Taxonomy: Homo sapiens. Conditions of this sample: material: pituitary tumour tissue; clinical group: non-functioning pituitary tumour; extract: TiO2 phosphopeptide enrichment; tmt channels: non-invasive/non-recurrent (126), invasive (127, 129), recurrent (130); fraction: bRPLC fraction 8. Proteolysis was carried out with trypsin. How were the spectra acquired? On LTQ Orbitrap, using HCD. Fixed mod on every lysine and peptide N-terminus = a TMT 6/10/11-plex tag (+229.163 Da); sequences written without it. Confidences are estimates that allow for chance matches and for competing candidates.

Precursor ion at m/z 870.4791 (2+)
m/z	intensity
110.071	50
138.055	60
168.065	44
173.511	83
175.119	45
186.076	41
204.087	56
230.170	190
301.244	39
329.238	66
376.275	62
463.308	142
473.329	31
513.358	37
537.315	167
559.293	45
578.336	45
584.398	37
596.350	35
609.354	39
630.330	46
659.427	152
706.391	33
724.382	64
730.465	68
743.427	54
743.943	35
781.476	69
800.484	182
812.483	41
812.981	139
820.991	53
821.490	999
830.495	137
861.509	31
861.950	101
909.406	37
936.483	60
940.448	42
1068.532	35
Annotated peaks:
mz,ion
175.12,y1
537.32,y5
861.51,y8
329.24,b1
513.36,b3
584.40,b4
781.48,b7-H3PO4
301.24,a1
821.49,precursor-H3PO4++
230.17,cleaved tag
Proposed peptide: VALAAGS(ph)PARPPPAR - 90%
PTMs: phosphorylation on S7
Elemental formula: C71[13C]4H128N22[15N]O22P
Theoretical neutral mass: 1738.9446 Da
Precursor mass error: -0.6 ppm
Explained intensity: 45%
Cleavages seen: 6 of 14
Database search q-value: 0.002
Observed mass: 1738.944 Da